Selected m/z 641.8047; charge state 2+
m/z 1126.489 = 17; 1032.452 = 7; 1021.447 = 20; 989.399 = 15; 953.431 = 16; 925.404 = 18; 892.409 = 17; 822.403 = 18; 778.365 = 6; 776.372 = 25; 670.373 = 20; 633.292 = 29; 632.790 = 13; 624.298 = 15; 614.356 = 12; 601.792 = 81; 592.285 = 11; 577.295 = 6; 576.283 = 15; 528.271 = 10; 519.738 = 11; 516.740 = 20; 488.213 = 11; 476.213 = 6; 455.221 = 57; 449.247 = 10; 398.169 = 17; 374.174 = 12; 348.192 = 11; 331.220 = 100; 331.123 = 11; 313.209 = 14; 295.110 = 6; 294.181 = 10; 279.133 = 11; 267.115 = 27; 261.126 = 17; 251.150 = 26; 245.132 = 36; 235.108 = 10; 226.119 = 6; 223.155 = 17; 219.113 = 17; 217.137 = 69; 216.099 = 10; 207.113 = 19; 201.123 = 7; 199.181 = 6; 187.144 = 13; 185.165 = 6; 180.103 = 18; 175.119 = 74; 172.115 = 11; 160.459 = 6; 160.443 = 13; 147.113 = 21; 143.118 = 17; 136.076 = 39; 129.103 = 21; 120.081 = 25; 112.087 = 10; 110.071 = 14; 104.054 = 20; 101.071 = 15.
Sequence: MLENWYDRR
Estimated confidence: confident, 99%
Alternatives: none in contention
PTMs: none; Formula: C56H83N17O16S; Calculated mass: 1281.5924 Da; Precursor mass error: +1.9 ppm; Bonds covered: 6 of 8; From protein: NADH dehydrogenase [ubiquinone] 1 beta subcomplex subunit 9 (PSYICH_LOCUS13901, A0A9P0DBY4); Species: Psylliodes chrysocephalus
Annotation: y_2 = 331.220; y_1 = 175.119; a_2 = 217.137; y_6²⁺ = 455.221; imm Y = 136.076; b_2 = 245.132; precursor-NH3²⁺ = 633.292; y_7-NH3 = 1021.447; imm M = 104.054; y_6-NH3 = 892.409; y_8²⁺ = 576.283; y_2-H2O = 313.209; b_3 = 374.174; y_4-NH3 = 592.285; y_7²⁺ = 519.738; b_4 = 488.213; imm R-NH3 = 112.087; y_5-NH3 = 778.365

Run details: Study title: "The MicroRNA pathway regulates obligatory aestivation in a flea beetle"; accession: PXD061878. The sample material stems from Psylliodes chrysocephalus. Sample details: material: whole body, adult females (pool of 4). Protein cleavage by trypsin. MS instrument: Q Exactive | fragmentation: HCD.